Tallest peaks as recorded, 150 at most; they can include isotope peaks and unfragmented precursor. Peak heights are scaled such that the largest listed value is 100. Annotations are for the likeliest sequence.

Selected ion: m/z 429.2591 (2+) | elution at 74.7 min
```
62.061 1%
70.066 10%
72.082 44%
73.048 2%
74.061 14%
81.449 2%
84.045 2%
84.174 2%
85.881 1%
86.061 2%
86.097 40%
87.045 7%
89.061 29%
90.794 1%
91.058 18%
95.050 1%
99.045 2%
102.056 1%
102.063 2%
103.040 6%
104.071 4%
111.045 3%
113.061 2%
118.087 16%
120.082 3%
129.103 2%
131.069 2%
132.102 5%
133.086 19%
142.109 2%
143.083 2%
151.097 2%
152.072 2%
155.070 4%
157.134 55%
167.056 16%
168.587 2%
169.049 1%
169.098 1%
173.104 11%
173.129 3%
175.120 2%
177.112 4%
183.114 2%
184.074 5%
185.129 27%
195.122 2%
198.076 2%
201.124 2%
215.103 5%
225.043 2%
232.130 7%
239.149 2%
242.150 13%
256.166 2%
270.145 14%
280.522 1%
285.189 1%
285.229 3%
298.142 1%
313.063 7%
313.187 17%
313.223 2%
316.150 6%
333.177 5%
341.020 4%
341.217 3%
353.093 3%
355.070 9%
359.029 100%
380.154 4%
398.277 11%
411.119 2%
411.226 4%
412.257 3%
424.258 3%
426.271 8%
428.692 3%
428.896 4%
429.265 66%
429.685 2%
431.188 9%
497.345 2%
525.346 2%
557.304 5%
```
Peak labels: 157.134 is a2 | 72.082 is imm(V) | 86.097 is imm(L/I) | 185.129 is b2 | 313.187 is b4 | 118.087 is y1 | 74.061 is imm(T) | 242.150 is int LAG | 398.277 is a5 | 426.271 is b5 | 232.130 is y2 | 316.150 is y3-17 | 215.103 is y2-17 | 333.177 is y3 | 341.217 is int AGIV | 497.345 is a6 | 525.346 is b6 | 256.166 is b3
Peptide call: ALAGIVTNV
How sure: confident, 99%
Mods: none
Calculated monoisotopic mass: 856.5018 Da
Intensity explained: 38%
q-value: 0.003
Source protein: Heat shock factor 2-binding protein (HSF2BP, O75031)
Taxon: Homo sapiens
Precursor neutral mass: 856.504 Da

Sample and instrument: Species of origin: Homo sapiens. The sample: extract: MHC class I immunoprecipitated peptides. Protease digestion: not performed. Note that the instrument was orbitrap.